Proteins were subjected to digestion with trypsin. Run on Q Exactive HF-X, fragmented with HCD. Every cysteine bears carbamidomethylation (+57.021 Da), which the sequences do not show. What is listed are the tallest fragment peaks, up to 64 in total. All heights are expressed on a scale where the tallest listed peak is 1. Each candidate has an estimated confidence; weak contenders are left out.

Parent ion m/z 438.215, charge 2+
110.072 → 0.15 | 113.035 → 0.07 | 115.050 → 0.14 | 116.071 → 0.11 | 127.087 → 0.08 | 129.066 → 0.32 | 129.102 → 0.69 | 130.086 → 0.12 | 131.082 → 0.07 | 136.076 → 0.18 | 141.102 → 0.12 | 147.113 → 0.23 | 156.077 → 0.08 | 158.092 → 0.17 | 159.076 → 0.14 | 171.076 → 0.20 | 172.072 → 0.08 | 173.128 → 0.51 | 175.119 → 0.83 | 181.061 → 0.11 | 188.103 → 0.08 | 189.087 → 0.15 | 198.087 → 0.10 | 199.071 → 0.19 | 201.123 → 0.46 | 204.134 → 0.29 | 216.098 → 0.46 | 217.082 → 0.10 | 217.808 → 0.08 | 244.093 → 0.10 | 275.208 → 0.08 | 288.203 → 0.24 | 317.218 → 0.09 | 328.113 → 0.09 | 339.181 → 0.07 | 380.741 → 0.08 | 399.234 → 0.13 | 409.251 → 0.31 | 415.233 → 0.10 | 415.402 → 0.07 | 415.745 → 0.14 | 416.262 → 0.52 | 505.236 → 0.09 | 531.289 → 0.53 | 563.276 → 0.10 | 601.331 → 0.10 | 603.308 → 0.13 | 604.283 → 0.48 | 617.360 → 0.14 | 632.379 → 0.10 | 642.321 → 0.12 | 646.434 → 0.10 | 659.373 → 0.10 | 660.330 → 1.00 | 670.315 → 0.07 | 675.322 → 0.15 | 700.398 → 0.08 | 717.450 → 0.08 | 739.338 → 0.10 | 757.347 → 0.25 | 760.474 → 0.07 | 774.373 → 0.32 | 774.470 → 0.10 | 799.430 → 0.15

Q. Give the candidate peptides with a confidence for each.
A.
* TNEDQLR - 0.99

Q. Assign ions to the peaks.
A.
- 175.119: y1
- 288.203: y2
- 416.262: y3
- 531.289: y4
- 660.330: y5
- 774.373: y6
- 216.098: b2
- 158.092: y1-17
- 399.234: y3-17
- 642.321: y5-18
- 757.347: y6-17
- 198.087: b2-18
- 199.071: b2-17
- 328.113: b3-17
- 188.103: a2